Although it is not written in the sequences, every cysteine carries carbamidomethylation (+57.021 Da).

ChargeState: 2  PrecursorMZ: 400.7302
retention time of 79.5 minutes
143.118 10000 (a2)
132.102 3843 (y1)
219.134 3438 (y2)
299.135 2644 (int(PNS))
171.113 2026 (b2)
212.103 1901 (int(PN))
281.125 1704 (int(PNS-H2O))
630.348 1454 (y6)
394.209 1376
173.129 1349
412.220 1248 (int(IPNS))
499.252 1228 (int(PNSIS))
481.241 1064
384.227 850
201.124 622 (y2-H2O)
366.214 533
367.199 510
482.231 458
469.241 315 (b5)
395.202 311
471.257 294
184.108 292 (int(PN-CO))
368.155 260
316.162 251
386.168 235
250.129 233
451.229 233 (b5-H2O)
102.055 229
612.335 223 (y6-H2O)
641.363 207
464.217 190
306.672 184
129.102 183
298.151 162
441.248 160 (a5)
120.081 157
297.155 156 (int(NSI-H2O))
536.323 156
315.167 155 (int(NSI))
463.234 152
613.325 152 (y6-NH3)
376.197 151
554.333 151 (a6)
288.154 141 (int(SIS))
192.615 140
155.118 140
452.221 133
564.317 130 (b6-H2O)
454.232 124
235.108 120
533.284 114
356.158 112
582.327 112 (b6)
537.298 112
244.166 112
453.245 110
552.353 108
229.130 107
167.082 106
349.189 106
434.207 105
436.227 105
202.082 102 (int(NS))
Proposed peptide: GIPNSISI (very strong, 99%)
Modifications: none | Mass error: +2.3 ppm | Matched intensity: 74% | Bond coverage: 4 of 7 | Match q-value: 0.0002 | Observed mass: 799.446 Da | Residues the ladder does not order: G1-I2, P3-S5

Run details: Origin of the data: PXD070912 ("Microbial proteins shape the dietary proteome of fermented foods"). The sample: material: tempeh; extract: SDS lysate, S-Trap tryptic peptides. Proteolysis: trypsin. Acquisition details: instrument Orbitrap Exploris 480, fragmentation HCD.